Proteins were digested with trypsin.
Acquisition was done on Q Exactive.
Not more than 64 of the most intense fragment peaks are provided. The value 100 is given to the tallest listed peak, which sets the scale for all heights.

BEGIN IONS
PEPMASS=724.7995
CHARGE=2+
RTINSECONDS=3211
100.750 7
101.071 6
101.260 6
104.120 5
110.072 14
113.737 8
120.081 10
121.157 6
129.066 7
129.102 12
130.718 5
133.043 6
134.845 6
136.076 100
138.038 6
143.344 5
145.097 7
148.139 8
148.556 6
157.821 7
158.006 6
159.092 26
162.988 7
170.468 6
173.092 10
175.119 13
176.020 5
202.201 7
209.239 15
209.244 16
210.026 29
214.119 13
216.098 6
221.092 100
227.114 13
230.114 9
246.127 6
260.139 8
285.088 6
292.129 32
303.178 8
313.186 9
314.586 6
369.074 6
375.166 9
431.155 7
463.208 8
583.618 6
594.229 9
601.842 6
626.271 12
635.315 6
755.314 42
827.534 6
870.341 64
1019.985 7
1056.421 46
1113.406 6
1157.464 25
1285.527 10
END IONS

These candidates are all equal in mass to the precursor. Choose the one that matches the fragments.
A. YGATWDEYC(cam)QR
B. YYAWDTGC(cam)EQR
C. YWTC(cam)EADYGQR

A fits best.

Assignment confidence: 0.99
Assigned peaks:
  175.119 y(1)
  303.178 y(2)
  463.208 y(3)
  626.271 y(4)
  755.314 y(5)
  870.341 y(6)
  1056.421 y(7)
  1157.464 y(8)
  1285.527 y(10)
  221.092 b(2)
  292.129 b(3)
  375.166 b(4)-H2O
  129.066 GA internal
  145.097 AT-CO internal
  173.092 AT internal
  230.114 GAT internal
  431.155 WDE internal
  101.071 Imm-Q
  133.043 Imm-C(cam)
  136.076 Imm-Y
  159.092 Imm-W